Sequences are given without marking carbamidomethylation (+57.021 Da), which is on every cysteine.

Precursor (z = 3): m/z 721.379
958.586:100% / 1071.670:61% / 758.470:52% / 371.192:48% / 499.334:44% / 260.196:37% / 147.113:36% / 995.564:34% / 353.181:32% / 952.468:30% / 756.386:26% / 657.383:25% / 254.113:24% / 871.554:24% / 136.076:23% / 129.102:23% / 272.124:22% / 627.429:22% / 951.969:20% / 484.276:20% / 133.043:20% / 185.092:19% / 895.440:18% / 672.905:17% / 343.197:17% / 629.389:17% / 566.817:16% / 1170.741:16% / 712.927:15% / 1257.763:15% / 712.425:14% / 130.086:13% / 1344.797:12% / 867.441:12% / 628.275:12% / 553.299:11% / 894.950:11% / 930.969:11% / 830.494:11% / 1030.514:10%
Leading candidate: no peptide assigned
Measured neutral mass: 2161.115 Da

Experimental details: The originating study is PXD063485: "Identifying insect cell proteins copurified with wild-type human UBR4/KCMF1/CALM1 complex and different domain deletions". Material from Trichoplusia ni was analysed. Experimental condition: strain: High Five cells; material: purified recombinant human UBR4/KCMF1/CALM1 complex with copurified insect proteins; extract: HisTrap affinity and size-exclusion purification. The sample was digested using trypsin. The spectra come from Orbitrap Exploris 480, and fragmentation was by HCD.